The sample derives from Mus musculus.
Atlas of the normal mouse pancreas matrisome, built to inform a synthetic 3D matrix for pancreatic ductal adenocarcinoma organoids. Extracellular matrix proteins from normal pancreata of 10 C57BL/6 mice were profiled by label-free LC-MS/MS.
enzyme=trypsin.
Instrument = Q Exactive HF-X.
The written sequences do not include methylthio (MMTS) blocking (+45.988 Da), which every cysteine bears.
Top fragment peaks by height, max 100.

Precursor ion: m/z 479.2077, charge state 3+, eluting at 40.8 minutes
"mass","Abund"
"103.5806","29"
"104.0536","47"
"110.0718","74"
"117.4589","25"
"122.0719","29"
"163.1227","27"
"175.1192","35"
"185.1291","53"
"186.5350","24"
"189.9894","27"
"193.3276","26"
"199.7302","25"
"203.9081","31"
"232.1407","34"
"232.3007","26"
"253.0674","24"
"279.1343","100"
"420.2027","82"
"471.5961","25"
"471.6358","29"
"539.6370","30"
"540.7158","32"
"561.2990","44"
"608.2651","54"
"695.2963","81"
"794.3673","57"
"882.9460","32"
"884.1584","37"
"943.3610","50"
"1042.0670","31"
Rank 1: IGQGHCVSGMGMGR
Probability: 99%
Calculated monoisotopic mass: 1434.5989 Da
Share of listed intensity explained: 45%
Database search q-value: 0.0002
Source protein: Fibrillin-1 (Fbn1, Q61554)
Protein positions: 2683-2696
Protein's organism: Mus musculus
Neutral mass: 1434.601 Da
Residues whose order the peaks leave open: I1-G4, G9-M10, G11-M12
What each peak is: Imm-M = 104.05; Imm-H = 110.07; y1 = 175.12; y2 = 232.14; y4 = 420.20; y10^2 = 540.72; y6 = 608.27; y7 = 695.30; y8 = 794.37; y9 = 943.36